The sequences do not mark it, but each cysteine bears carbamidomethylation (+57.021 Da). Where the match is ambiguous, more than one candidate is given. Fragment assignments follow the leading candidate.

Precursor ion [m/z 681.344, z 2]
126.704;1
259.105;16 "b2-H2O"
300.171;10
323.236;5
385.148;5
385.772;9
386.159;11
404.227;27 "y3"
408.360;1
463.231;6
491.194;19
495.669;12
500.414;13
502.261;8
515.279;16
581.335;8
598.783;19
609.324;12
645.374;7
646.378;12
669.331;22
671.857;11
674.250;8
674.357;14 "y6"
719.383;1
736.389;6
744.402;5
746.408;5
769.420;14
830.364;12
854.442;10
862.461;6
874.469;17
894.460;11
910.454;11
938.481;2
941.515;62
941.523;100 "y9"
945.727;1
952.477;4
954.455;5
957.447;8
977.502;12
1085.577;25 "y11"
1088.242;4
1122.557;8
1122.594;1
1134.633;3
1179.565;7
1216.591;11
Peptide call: EFGSPGLGNVAWK (prob. 90%)
Elemental formula: C63H92N16O18 | Monoisotopic mass: 1360.6776 Da | Bond coverage: 4 of 12 | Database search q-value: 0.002 | Observed mass: 1360.673 Da | Order not fixed by the main ion series: E1-F2, G3-S4, P5-L7, G8-V10, A11-K13

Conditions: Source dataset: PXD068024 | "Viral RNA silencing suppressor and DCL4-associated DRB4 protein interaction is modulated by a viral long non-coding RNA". Species of origin: Nicotiana benthamiana. Enzyme: trypsin.